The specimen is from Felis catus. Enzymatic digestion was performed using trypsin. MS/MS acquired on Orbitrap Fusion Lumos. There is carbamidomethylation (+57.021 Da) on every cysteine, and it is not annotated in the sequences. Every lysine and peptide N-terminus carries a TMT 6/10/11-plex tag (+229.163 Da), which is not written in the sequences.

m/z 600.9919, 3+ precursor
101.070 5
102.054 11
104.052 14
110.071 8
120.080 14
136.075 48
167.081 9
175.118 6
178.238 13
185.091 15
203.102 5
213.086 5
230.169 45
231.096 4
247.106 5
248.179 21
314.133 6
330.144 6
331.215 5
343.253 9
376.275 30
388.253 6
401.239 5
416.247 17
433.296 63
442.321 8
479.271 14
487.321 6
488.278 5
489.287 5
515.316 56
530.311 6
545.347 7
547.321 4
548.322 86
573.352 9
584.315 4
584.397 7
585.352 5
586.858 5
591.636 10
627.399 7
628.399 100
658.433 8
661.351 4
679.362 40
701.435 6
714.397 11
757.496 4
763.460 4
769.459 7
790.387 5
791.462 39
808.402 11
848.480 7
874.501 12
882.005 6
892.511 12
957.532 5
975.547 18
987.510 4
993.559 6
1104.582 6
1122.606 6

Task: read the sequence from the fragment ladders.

The neutral mass is 1799.954 Da for the 3+ precursor at m/z 600.9919.

The y ions, taken from the C-terminus, build up from water plus a proton (19.018):
y1 376.275: +357.257 = K(+229.16)
y2 433.296: +57.021 = G
y3 548.322: +115.026 = a gap consistent with D
y4 679.362: +131.040 = M
y5 808.402: +129.040 = E
Last y ion to whole peptide (MH+): 992.56 = an unassigned stretch

The b-ion series, read from the N-terminus, with a start of 1.007 (one proton):
b1 416.247: +415.240 = W with the terminal +229.16
b2 515.316: +99.069 = V
b3 628.399: +113.083 = L/I
b4 791.462: +163.063 = Y
b5 892.511: +101.049 = T
b6 993.559: +101.048 = T
b7 1122.606: +129.047 = E

Reading, N- to C-terminus: WVLYTTEM<115.026>GK (unresolved stretches are given as masses). Any L could be I.

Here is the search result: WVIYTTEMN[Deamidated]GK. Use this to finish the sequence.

N[Deamidated] accounts for the 115.026 gap (calc. 115.027).
Total: 1799.953 Da calculated, 1799.954 Da from the precursor.

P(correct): 99%
Marked peaks: 102.054 imm(E), 104.052 imm(M), 136.075 imm(Y), 185.091 int TT-H2O, 203.102 int TT, 213.086 int TE-H2O, 230.169 intact tag, 231.096 int TE, 376.275 y1, 388.253 a1, 416.247 b1, 433.296 y2, 487.321 a2, 515.316 b2, 530.311 y3-H2O, 548.322 y3, 628.399 b3, 661.351 y4-H2O, 679.362 y4, 790.387 y5-H2O, 791.462 b4, 808.402 y5, 874.501 b5-H2O, 892.511 b5, 975.547 b6-H2O, 993.559 b6, 1104.582 b7-H2O, 1122.606 b7